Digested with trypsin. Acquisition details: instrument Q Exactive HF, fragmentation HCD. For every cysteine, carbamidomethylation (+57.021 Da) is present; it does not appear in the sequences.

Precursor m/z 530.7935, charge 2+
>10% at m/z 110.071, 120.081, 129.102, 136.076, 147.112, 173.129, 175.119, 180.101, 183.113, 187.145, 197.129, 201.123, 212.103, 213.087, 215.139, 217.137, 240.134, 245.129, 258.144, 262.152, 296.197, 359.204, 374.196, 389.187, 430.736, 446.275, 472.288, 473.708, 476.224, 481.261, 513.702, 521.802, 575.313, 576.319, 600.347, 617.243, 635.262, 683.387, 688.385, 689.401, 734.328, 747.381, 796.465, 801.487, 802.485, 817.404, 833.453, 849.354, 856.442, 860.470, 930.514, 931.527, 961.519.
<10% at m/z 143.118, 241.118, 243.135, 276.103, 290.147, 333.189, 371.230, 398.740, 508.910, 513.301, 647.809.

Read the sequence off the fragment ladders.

The precursor ion at m/z 530.7935 carries charge 2+, so its neutral mass is 1059.572 Da.

We read the y series from the C-terminus, starting from water plus a proton (19.018):
y1 175.119: +156.101 = R
y2 262.152: +87.033 = S
y3 359.204: +97.052 = P
y4 472.288: +113.084 = L/I
y5 600.347: +128.059 = Q
y6 747.381: +147.034 = M(+15.99)
y7 860.470: +113.089 = L/I
y8 961.519: +101.049 = T
Remaining mass between the last y ion and MH+: 99.06 = V

VTLM(ox)QLPSR is the matched peptide, and its calculated mass is 1059.575 Da. The mass differences alone cannot distinguish L from I.

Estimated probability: 99%
Peaks accounted for: 359.204: y3, 600.347: y5, 747.381: y6, 175.119: y1, 860.470: y7, 201.123: b2, 173.129: a2, 472.288: y4, 683.387: y6-CH4SO, 430.736: y7++, 796.465: y7-CH4SO, 296.197: b3-H2O, 374.196: y6++, 961.519: y8, 183.113: b2-H2O, 389.187: LM(ox)Q internal, 481.261: y8++, 262.152: y2, 398.740: y7-CH4SO++
Likely interfering peptide: KELLELASR (2+), giving 258.144: b2, 333.189: y3, 371.230: b3, 446.275: y4, 575.313: y5, 801.487: y7